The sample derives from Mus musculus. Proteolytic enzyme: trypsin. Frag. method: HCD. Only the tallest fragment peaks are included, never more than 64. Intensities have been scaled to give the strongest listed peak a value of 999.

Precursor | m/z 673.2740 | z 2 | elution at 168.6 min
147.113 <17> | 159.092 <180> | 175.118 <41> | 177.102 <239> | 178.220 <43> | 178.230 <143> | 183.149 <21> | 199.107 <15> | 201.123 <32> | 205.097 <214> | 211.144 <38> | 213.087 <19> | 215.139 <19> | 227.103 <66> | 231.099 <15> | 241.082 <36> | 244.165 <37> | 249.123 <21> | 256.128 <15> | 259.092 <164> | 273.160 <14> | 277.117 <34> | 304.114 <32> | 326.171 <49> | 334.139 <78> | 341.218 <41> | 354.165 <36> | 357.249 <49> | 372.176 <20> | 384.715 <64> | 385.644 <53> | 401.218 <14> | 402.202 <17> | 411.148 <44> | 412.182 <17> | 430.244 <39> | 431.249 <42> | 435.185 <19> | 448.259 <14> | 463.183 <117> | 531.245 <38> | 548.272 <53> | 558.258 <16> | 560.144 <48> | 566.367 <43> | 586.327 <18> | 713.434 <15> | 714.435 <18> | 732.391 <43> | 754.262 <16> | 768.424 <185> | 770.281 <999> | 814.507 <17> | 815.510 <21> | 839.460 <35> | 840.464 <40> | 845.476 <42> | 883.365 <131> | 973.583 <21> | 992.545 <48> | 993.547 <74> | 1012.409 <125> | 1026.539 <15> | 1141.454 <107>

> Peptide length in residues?
Peptide length = 11 residues.

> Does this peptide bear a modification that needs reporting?
Yes. Modification entry: methylthio (MMTS) blocking on C8 and methylthio (MMTS) blocking on C10.

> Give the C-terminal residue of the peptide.
Arginine, written R.

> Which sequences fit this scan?
GFEELPLC[+45.9877]SC[+45.9877]R
How sure: very high

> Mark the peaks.
175.12 = y1, 177.10 = a2, 183.15 = internal LP-CO, 205.10 = b2, 211.14 = internal LP, 231.10 = internal EE-CO, 241.08 = internal EE-H2O, 249.12 = internal FE-CO, 259.09 = internal EE, 277.12 = internal FE, 334.14 = b3, 354.17 = internal EEL-H2O, 372.18 = internal EEL, 385.64 = y6++, 411.15 = y3, 435.19 = a4, 463.18 = b4, 558.26 = b5-H2O, 560.14 = y4, 770.28 = y6, 883.37 = y7, 1012.41 = y8, 1141.45 = y9

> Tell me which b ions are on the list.
b2, b3 and b4.

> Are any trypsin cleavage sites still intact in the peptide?
None.

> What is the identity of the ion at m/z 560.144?
At m/z 560.144 the ion is y4, which denotes the last 4 residues (CSCR), charge 1+.